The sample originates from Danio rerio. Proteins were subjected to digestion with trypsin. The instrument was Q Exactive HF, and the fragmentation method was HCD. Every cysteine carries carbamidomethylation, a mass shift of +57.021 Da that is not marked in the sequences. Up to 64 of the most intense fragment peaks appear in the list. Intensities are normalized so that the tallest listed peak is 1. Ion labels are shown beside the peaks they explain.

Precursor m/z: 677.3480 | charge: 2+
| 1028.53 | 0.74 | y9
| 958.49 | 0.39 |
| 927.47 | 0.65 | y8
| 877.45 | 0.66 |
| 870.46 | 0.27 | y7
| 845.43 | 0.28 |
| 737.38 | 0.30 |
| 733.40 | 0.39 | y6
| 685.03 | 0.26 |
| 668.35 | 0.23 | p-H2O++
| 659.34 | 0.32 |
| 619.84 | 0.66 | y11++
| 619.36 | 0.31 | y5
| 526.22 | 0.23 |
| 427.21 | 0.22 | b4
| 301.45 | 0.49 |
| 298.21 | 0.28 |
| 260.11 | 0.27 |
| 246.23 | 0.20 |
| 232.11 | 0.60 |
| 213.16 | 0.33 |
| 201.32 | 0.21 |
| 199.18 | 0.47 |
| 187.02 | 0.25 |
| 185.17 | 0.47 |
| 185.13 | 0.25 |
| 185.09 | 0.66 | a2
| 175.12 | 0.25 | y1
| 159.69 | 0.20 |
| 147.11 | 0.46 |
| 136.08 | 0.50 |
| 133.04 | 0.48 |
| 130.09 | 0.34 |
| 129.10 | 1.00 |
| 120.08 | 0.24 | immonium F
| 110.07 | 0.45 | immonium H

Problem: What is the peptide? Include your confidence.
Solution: DPITGHNSPLFR (0.99)